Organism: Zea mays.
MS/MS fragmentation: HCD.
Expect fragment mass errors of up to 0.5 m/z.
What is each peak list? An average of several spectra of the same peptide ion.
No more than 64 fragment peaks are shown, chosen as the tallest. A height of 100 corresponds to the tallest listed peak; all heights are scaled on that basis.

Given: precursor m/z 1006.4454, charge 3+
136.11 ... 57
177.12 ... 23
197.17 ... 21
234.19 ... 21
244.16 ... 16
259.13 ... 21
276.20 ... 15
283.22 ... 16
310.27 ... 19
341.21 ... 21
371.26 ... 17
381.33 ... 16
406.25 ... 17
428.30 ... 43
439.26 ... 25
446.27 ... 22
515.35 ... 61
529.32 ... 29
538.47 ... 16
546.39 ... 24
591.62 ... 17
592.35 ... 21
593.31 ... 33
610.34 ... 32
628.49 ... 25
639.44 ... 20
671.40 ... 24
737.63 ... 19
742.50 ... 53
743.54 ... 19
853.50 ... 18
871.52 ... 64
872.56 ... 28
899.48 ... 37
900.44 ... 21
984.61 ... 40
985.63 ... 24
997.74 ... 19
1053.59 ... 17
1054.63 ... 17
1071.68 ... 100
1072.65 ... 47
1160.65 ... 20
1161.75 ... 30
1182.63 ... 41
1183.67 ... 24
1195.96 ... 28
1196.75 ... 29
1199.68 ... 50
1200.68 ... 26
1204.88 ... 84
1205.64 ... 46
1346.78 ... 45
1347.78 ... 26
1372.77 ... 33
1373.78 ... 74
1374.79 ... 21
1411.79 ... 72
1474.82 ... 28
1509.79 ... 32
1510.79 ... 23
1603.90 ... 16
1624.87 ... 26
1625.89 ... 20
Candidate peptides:
1. GFSGNM[Oxidation]PNESNELDYFQSLENLSGHSK (almost certain)
Mods: oxidation on M6 | Formula: C128H189N35O48S | Calculated mass: 3016.3145 Da | Explained intensity: 59% | Cleavages seen: 14 of 26
Labelled peaks:
ion	m/z
y2 +SK	234.19
y3 +H	371.26
y4 +G	428.30
y5 +S	515.35
y6 +L	628.49
y7 +N	742.50
y8 +E	871.52
y9 +L	984.61
y10 +S	1071.68
y11 +Q	1199.68
y12 +F	1346.78
y13 +Y	1509.79
y14 +D	1624.87
y21²⁺	1204.88
b6	610.34
y8-H2O	853.50
y10-H2O	1053.59
y11-NH3	1182.63
b5-NH3	446.27
b6-H2O	592.35
b6-NH3	593.31
a2	177.12
imm. Y	136.11
y7 M+1	743.54
y8 M+1	872.56
y9 M+1	985.63
y10 M+1	1072.65
y11-NH3 M+1	1183.67
y11 M+1	1200.68
y12 M+1	1347.78
y13 M+1	1510.79
y14 M+1	1625.89